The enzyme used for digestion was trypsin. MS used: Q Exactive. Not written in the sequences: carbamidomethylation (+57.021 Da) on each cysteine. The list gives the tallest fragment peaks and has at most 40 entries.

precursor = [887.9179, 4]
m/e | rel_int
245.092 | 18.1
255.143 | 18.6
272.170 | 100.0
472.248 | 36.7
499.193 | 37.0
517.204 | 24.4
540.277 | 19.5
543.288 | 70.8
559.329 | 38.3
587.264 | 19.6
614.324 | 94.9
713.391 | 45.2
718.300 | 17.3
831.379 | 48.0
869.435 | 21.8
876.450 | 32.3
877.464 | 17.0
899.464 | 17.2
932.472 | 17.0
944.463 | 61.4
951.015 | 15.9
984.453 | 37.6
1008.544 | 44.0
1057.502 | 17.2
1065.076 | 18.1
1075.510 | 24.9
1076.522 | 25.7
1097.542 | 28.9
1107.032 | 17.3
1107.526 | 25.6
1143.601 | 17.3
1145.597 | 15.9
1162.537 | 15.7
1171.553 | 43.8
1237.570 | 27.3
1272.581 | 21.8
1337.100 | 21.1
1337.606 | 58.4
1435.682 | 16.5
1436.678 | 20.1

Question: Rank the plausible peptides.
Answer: SMRPDMILMSGGTDGGAVTHVVEMAEYVAAAEPR
How sure: 99%

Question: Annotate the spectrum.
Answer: 255.143 = y2-17 | 272.170 = y2 | 472.248 = y4 | 543.288 = y5 | 587.264 = b5 | 614.324 = y6 | 713.391 = y7 | 718.300 = b6 | 831.379 = b7 | 876.450 = y8 | 944.463 = b8 | 1057.502 = b21^2+ | 1075.510 = b9 | 1076.522 = y10 | 1107.032 = b22^2+ | 1107.526 = b22^2+ isotope | 1162.537 = b10 | 1171.553 = b23^2+ | 1237.570 = y25^2+ | 1272.581 = b25^2+ | 1337.100 = b26^2+ | 1337.606 = b26^2+ isotope | 1435.682 = y13 | 1436.678 = y13 isotope

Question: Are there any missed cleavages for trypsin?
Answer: Count: 0.

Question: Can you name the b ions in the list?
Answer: b5, b6, b7, b8, b9, b10, b21, b22, b23, b25 and b26.

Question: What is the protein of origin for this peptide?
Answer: Methylaspartate mutase (NITMOv2_3302, A0A0K2GFF6), residues 160 to 193.